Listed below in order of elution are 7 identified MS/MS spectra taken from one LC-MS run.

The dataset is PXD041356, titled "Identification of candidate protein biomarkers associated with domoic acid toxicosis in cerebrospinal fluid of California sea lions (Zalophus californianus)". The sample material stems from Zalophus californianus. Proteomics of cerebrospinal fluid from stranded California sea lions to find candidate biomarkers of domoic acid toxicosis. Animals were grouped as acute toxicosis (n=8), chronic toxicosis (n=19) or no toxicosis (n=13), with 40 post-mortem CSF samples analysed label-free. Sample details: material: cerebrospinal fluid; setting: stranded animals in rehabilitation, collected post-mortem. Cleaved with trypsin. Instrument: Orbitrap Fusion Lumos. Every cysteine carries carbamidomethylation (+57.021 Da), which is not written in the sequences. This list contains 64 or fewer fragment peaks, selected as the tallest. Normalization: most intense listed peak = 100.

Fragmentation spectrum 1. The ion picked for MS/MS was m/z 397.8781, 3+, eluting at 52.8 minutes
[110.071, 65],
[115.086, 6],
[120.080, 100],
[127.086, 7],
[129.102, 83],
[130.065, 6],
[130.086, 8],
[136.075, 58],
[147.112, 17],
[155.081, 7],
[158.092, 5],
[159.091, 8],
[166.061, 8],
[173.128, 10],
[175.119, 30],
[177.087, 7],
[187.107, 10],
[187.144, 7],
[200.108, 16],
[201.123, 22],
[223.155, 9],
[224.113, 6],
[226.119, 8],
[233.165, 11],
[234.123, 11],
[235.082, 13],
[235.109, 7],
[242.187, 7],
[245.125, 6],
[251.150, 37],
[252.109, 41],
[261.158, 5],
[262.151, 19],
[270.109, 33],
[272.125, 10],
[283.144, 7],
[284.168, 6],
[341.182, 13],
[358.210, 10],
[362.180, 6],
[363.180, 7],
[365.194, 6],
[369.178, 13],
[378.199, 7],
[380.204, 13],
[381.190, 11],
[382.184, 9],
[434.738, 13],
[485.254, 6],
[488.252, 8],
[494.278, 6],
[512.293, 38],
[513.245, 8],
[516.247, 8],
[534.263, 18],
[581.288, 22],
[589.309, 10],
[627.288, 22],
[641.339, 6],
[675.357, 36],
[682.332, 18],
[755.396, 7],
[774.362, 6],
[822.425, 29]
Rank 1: LKDFLHNFSA
Posterior probability: 85%
Lower-ranked matches: other, probability 15%
Elemental formula: C56H82N14O15; Calculated mass: 1190.6084 Da; Intensity explained: 18%; Bond coverage: 3 of 9
Ion assignments:
m/z 120.080: imm(F)
m/z 110.071: imm(H)
m/z 434.738: b7++
m/z 242.187: b2
m/z 177.087: y2

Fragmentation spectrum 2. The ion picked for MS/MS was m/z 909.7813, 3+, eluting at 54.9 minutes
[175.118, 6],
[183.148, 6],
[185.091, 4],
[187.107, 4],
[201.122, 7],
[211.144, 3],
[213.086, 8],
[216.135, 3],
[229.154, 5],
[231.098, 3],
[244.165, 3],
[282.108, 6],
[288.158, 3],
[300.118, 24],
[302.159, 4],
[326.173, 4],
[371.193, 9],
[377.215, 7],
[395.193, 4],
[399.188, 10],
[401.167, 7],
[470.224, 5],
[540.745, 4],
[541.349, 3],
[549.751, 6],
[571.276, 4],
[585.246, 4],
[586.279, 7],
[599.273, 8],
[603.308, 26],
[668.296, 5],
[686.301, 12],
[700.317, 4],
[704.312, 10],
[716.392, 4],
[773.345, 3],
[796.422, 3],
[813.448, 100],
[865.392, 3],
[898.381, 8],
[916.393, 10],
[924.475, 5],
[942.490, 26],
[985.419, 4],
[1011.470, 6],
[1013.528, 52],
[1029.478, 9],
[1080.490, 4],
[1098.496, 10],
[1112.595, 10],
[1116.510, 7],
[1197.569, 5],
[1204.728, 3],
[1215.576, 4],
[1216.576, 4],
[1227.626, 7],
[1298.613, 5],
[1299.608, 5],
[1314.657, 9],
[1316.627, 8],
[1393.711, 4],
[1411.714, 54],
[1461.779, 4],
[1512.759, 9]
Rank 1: EESKETPDISVTPSDVAEPLPETTR
Posterior probability: 99%
Lower-ranked matches: none found
Elemental formula: C115H187N29O47; Calculated mass: 2726.3134 Da; Intensity explained: 89%; Bond coverage: 16 of 24; Protein: Microtubule-associated protein (MAP2, A0A6J2CJF9); Protein positions: 1288-1312
Ion assignments:
m/z 813.448: y7
m/z 1411.714: y13
m/z 1013.528: y9
m/z 603.308: y5
m/z 942.490: y8
m/z 300.118: int. PSD
m/z 686.301: b6-H2O
m/z 1112.595: y10
m/z 916.393: b8
m/z 704.312: b6
m/z 1098.496: b10-H2O
m/z 399.188: int. PSDV
m/z 1314.657: y12
m/z 1512.759: y14
m/z 1029.478: b9
m/z 1316.627: b12
m/z 898.381: b8-H2O
m/z 599.273: int. PSDVAE
m/z 213.086: int. PD
m/z 1116.510: b10
m/z 1227.626: y11
m/z 401.167: int. TPSD
m/z 586.279: y5-NH3
m/z 377.215: y3
m/z 201.122: int. IS
m/z 1011.470: b9-H2O
m/z 175.118: y1
m/z 183.148: int. PL-CO
m/z 549.751: b10-H2O++
m/z 282.108: int. PSD-H2O
m/z 1299.608: b12-NH3
m/z 1298.613: b12-H2O
m/z 470.224: int. PSDVA
m/z 1197.569: b11-H2O
m/z 924.475: y8-H2O
m/z 1216.576: b11 13C
m/z 185.091: int. PS
m/z 1215.576: b11
m/z 716.392: y6
m/z 302.159: y5++
m/z 1393.711: y13-H2O
m/z 326.173: int. PDI
m/z 187.107: int. SV
m/z 216.135: int. SK
m/z 211.144: int. PL
m/z 796.422: y7-NH3
m/z 231.098: a2
m/z 288.158: int. SVT

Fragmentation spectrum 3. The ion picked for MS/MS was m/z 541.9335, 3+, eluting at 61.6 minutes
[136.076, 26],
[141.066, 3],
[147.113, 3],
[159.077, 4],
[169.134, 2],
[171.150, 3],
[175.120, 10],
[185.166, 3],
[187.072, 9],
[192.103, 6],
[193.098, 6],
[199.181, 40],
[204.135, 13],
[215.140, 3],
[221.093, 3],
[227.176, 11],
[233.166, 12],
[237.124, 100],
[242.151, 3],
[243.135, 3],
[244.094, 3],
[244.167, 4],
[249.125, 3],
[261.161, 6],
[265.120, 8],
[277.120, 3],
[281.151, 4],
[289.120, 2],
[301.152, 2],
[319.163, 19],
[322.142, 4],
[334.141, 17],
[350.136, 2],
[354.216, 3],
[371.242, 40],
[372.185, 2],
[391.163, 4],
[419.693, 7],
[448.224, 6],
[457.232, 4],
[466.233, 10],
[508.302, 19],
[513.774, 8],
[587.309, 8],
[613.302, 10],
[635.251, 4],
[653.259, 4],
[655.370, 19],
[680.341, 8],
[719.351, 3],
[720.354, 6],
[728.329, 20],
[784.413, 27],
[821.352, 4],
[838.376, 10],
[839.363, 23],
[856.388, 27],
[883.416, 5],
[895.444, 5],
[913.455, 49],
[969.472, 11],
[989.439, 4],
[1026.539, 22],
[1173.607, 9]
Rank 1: TYGEFLEEFHPVR
Posterior probability: 99%
Lower-ranked matches: none found
Elemental formula: C76H106N18O22; Calculated mass: 1622.7729 Da; Intensity explained: 62%; Bond coverage: 10 of 12; Protein: NADH dehydrogenase [ubiquinone] 1 subunit C2 (NDUFC2, A0A6J2BVL9); Protein positions: 108-120
Ion assignments:
m/z 237.124: a2
m/z 913.455: y7
m/z 371.242: y3
m/z 784.413: y6
m/z 136.076: imm(Y)
m/z 1026.539: y8
m/z 655.370: y5
m/z 508.302: y4
m/z 334.141: int. GEF
m/z 233.166: int. FL-CO
m/z 175.120: y1
m/z 187.072: int. GE
m/z 1173.607: y9
m/z 680.341: y11++
m/z 513.774: y8++
m/z 265.120: b2
m/z 587.309: y9++
m/z 193.098: int. YG-CO
m/z 261.161: int. FL
m/z 448.224: y7-H2O++
m/z 895.444: y7-H2O
m/z 159.077: int. GE-CO
m/z 457.232: y7++
m/z 322.142: b3
m/z 354.216: y3-NH3
m/z 277.120: int. EF
m/z 221.093: int. YG
m/z 243.135: int. LE
m/z 249.125: int. EF-CO
m/z 215.140: int. LE-CO
m/z 350.136: int. YGE

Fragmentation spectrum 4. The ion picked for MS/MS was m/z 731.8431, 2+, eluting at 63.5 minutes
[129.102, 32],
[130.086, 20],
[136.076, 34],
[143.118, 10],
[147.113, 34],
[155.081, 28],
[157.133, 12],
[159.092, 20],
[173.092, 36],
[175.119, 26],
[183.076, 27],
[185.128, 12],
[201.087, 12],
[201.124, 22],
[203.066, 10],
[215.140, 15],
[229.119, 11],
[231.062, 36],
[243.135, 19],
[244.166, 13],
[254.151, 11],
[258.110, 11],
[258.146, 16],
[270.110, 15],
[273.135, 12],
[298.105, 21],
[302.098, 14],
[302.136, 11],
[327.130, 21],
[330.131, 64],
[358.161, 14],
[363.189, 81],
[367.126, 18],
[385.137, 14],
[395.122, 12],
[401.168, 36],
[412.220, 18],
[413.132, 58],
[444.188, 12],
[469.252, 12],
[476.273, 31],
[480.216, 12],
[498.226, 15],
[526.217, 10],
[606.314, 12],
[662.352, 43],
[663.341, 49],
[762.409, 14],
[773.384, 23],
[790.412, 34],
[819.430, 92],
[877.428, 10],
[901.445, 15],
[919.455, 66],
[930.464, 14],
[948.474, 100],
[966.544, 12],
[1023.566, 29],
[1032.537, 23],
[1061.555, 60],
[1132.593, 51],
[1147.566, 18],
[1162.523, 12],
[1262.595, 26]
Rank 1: EADDLEQWISEK
Posterior probability: 99%
Lower-ranked matches: none found
Elemental formula: C63H95N15O25; Calculated mass: 1461.6624 Da; Intensity explained: 41%; Bond coverage: 9 of 11; Protein: Spectrin beta chain (SPTB, A0A6J2AYR9); Protein positions: 1698-1709
Ion assignments:
m/z 363.189: y3
m/z 919.455: y7
m/z 413.132: b4-H2O
m/z 662.352: y5
m/z 173.092: a2
m/z 790.412: y6
m/z 147.113: y1
m/z 129.102: y1-H2O
m/z 476.273: y4
m/z 183.076: b2-H2O
m/z 1262.595: y10
m/z 773.384: y6-NH3
m/z 1032.537: y8
m/z 298.105: b3-H2O
m/z 159.092: imm(W)
m/z 130.086: y1-NH3
m/z 1147.566: y9
m/z 258.146: y2-H2O
m/z 901.445: y7-H2O
m/z 302.098: int. ADD
m/z 358.161: int. DLE
m/z 444.188: int. EQW
m/z 201.087: b2
m/z 526.217: b5-H2O
Looks chimeric with: DDVALEGVGHFFR, charge 2, m/z 731.36; its peaks: y1 175.119, b2 231.062, b3 330.131, b4 401.168, y4 606.314, y5 663.341, y6 762.409, y7 819.430, y8 948.474, y9 1061.555, y10 1132.593

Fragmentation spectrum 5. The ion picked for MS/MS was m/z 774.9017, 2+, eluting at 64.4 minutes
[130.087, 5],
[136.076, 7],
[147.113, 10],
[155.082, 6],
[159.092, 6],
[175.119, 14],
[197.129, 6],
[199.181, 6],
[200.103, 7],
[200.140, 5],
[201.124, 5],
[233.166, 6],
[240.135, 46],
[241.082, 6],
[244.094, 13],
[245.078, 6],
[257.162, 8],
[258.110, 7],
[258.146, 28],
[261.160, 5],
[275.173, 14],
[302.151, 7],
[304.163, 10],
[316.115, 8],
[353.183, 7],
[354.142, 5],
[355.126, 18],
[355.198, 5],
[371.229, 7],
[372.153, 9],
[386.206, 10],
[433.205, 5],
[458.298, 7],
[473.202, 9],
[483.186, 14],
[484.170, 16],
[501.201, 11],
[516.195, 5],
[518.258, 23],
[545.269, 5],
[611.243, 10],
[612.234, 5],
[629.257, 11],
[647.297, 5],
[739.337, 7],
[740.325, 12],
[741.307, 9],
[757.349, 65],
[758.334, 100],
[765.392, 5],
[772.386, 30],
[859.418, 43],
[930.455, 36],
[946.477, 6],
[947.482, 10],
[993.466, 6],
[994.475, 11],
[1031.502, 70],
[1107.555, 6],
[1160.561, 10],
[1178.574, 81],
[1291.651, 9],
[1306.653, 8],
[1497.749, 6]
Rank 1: GSLLFTASPLEEER
Posterior probability: 99%
Lower-ranked matches: none found
Elemental formula: C68H109N17O24; Calculated mass: 1547.7831 Da; Intensity explained: 42%; Bond coverage: 9 of 13; Protein: Biliverdin reductase A (BLVRA, A0A6J2BHE9); Protein positions: 148-161
Ion assignments:
m/z 1178.574: y10
m/z 1031.502: y9
m/z 240.135: b3-H2O
m/z 859.418: y7
m/z 930.455: y8
m/z 772.386: y6
m/z 258.146: b3
m/z 175.119: y1
m/z 1160.561: y10-H2O
m/z 304.163: y2
m/z 1291.651: y11
m/z 371.229: b4
m/z 233.166: int. LF-CO
m/z 433.205: y3
m/z 261.160: int. LF
m/z 201.124: int. SL

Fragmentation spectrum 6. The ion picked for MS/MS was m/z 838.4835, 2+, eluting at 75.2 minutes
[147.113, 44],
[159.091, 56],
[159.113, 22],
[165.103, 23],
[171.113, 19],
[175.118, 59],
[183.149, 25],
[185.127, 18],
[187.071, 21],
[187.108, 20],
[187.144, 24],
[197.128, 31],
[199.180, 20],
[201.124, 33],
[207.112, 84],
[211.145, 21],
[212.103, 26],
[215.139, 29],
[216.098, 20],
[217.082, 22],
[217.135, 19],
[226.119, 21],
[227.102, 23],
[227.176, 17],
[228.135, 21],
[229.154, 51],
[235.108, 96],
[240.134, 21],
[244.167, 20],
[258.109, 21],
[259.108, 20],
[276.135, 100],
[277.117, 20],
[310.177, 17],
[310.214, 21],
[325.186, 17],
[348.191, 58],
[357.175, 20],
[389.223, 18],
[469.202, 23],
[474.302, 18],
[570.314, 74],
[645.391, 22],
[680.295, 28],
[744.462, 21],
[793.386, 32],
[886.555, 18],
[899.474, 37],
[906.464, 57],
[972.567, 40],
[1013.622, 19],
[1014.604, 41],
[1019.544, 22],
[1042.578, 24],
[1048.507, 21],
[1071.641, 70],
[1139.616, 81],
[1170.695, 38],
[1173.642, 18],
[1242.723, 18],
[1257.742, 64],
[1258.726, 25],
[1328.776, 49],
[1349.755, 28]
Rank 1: SFLASVVDIVQELKK
Posterior probability: 90%
Lower-ranked matches: none found
Elemental formula: C77H130N18O23; Calculated mass: 1674.9556 Da; Intensity explained: 27%; Bond coverage: 8 of 14; Protein: Pyridoxal kinase (PDXK, A0A6J2C6R2); Protein positions: 89-103
Ion assignments:
m/z 235.108: b2
m/z 207.112: a2
m/z 1071.641: y9
m/z 1257.742: y11
m/z 348.191: b3
m/z 1328.776: y12
m/z 147.113: y1
m/z 972.567: y8
m/z 645.391: y5
m/z 744.462: y6
m/z 357.175: int. VQE

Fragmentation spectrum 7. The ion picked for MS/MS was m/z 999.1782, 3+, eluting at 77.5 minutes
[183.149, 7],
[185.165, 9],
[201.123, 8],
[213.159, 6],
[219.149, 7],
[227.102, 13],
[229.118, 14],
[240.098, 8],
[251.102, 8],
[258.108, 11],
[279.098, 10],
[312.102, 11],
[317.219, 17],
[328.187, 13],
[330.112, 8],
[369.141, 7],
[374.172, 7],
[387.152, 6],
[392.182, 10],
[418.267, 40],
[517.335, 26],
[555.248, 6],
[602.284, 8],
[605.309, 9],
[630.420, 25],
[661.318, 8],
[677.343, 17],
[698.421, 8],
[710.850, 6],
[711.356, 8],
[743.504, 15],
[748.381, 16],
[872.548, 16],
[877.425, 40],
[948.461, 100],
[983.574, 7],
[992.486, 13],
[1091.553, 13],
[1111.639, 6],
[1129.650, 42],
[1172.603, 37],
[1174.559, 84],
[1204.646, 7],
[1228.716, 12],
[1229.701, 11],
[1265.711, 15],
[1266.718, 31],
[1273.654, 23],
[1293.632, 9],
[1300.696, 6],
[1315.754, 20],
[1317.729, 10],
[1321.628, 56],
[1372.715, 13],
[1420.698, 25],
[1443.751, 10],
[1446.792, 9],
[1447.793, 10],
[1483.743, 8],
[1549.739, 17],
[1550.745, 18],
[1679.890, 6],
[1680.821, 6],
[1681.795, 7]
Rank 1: [Gln->pyro-Glu]-QFAPIHAEAPEFVEMSVEQEILVTGIK
Posterior probability: 99%
Lower-ranked matches: none found
Elemental formula: C137H211N31O42S; Calculated mass: 2994.5049 Da; Intensity explained: 70%; Bond coverage: 17 of 26; Protein: ATP synthase subunit beta (ATP5F1B, A0A6J2D3T0); Protein positions: 162-188
Ion assignments:
m/z 948.461: b9
m/z 1174.559: b11
m/z 1321.628: b12
m/z 1129.650: y10
m/z 418.267: y4
m/z 877.425: b8
m/z 517.335: y5
m/z 1420.698: b13
m/z 630.420: y6
m/z 1315.754: y12
m/z 1550.745: b14 13C
m/z 1549.739: b14
m/z 317.219: y3
m/z 677.343: b6
m/z 748.381: b7
m/z 872.548: y8
m/z 743.504: y7
m/z 229.118: int. VE
m/z 227.102: int. PE
m/z 1228.716: y11
m/z 258.108: int. EQ
m/z 1447.793: y13 13C
m/z 185.165: int. LV-CO
m/z 1446.792: y13
m/z 1293.632: a12
m/z 240.098: int. EQ-H2O
m/z 201.123: y4-NH3++
m/z 661.318: b12++
m/z 711.356: b13++ 13C
m/z 602.284: int. PEFVE
m/z 369.141: int. EQE-H2O
m/z 983.574: y9-NH3
m/z 374.172: int. PEF
m/z 1111.639: y10-H2O
m/z 213.159: int. LV
m/z 387.152: int. EQE
m/z 710.850: b13++